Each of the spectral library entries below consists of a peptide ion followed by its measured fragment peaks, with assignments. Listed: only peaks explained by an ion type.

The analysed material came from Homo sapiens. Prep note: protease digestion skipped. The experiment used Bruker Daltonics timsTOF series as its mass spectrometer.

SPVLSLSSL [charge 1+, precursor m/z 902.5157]
<peak mz="284.1530" i="34"/> = b3
<peak mz="288.1520" i="8"/> = y3-H2O
<peak mz="306.1640" i="6"/> = y3
<peak mz="310.2110" i="13"/> = PVL internal
<peak mz="369.2460" i="24"/> = a4
<peak mz="375.1870" i="5"/> = SLSS internal
<peak mz="379.2310" i="21"/> = b4-H2O
<peak mz="397.2400" i="64"/> = b4
<peak mz="401.2330" i="11"/> = y4-H2O
<peak mz="419.2420" i="6"/> = y4
<peak mz="456.2730" i="4"/> = a5
<peak mz="466.2620" i="100"/> = b5-H2O
<peak mz="484.2710" i="72"/> = b5
<peak mz="488.2610" i="16"/> = y5-H2O
<peak mz="506.2830" i="11"/> = y5
<peak mz="510.3240" i="7"/> = PVLSL internal
<peak mz="569.3660" i="29"/> = a6
<peak mz="579.3480" i="79"/> = b6-H2O
<peak mz="597.3560" i="55"/> = b6
<peak mz="619.3610" i="35"/> = y6
<peak mz="656.3890" i="15"/> = a7
<peak mz="666.3780" i="49"/> = b7-H2O
<peak mz="684.3870" i="57"/> = b7
<peak mz="743.4190" i="3"/> = a8
<peak mz="753.4130" i="27"/> = b8-H2O
<peak mz="771.4150" i="9"/> = b8
<peak mz="815.4760" i="7"/> = y8
<peak mz="884.5070" i="19"/> = precursor-H2O
Certainty: 0.99

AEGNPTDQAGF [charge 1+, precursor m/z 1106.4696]
<peak mz="372.1450" i="8"/> = b4
<peak mz="469.2010" i="3"/> = b5
<peak mz="513.2230" i="7"/> = PTDQA internal
<peak mz="537.2180" i="3"/> = y5
<peak mz="552.2290" i="9"/> = b6-H2O
<peak mz="570.2470" i="4"/> = b6
<peak mz="667.2650" i="9"/> = b7-H2O
<peak mz="685.2730" i="30"/> = b7
<peak mz="718.3020" i="14"/> = y7-NH3
<peak mz="735.3270" i="100"/> = y7
<peak mz="813.3310" i="18"/> = b8
<peak mz="866.3470" i="6"/> = b9-H2O
<peak mz="867.3370" i="24"/> = b9-NH3
<peak mz="884.3740" i="71"/> = b9
<peak mz="906.3910" i="9"/> = y9
<peak mz="923.3830" i="12"/> = b10-H2O
<peak mz="941.3920" i="13"/> = b10
<peak mz="1089.4330" i="15"/> = precursor-NH3
Certainty: 0.99